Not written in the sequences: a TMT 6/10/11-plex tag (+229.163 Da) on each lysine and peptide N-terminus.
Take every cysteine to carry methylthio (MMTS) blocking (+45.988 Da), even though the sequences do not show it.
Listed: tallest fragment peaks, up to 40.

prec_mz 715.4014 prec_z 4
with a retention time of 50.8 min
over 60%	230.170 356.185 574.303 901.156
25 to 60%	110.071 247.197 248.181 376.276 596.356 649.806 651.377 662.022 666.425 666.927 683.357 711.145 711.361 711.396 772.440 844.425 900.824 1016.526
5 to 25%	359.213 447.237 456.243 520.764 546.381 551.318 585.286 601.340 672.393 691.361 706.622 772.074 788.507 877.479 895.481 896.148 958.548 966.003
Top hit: ELENEVENEQKRNIEAVK (strong)
Elemental formula: C114[13C]12H211N30[15N]3O41
Precursor mass error: +0.4 ppm
Bond coverage: 8 of 17
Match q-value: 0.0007
Measured neutral mass: 2857.576 Da
Order taken from the database: L2-E3, N4-E5, N8-N13, I14-E15, A16-V17
Identified fragments:
* 230.170 = intact tag
* 376.276 = y1
* 711.396 = precursor-NH3++++ M+1
* 711.145 = precursor-NH3++++
* 844.425 = b5
* 596.356 = y11+++
* 672.393 = y13+++
* 546.381 = y3
* 601.340 = b3
* 788.507 = y5
* 359.213 = b1
* 958.548 = y12++

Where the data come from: Species sampled: Mus musculus. Sample conditions: strain: C57BL/6J; material: quadriceps muscle; extract: TiO2 phosphopeptide enrichment (acetyl-lysine flow-through); sex: female; mixed groups: young, aged, aged + Corylin, pooled reference. Digestion enzyme: trypsin. Mass spectrometer: Orbitrap Fusion Lumos.